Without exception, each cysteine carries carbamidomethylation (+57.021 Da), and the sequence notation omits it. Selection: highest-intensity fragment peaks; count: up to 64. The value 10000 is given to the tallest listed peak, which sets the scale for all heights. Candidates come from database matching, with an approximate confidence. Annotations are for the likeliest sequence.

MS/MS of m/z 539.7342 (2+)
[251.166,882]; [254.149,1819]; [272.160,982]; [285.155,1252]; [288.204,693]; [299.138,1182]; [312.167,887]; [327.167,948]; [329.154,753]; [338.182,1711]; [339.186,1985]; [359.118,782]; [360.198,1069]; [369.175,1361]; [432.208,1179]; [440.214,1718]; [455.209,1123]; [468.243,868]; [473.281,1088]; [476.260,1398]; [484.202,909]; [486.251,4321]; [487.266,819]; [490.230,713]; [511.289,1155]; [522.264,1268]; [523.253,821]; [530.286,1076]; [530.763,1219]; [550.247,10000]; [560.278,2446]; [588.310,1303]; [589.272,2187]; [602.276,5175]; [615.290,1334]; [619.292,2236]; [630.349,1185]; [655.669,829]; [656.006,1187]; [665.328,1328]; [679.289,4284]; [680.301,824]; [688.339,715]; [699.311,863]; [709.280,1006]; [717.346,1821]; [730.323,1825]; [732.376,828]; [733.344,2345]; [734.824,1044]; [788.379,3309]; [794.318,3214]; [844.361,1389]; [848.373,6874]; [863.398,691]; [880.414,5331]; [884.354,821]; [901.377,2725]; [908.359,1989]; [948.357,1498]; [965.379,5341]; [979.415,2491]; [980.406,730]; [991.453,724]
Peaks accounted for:
550.247	y4
679.289	y5
794.318	y6
908.359	y7
965.379	y8
285.155	b3
486.251	y4-CH4SO
615.290	y5-CH4SO
730.323	y6-CH4SO
844.361	y7-CH4SO
901.377	y8-CH4SO
948.357	y8-NH3
359.118	int(NDE)
Interpretation: LGNDEPM(+15.99)MR (0.50) / LGNDEPMM(+15.99)R (0.50)
The doubt is over which residue is modified.
Organism: Myxococcus xanthus

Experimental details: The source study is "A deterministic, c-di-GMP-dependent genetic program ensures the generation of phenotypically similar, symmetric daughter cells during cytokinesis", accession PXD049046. Sample organism: Myxococcus xanthus. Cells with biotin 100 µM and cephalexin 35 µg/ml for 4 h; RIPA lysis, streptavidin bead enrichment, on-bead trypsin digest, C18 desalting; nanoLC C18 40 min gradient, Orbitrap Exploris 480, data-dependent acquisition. Conditions of this sample: material: cells; treatment: biotin 100 µM and cephalexin 35 µg/ml; time: 4 h; medium: 1% CTT liquid medium; extract: streptavidin enrichment of biotinylated proteins, on-bead tryptic digest. Proteolysis: trypsin. The instrument in this experiment was Orbitrap Exploris 480; ions were fragmented by HCD.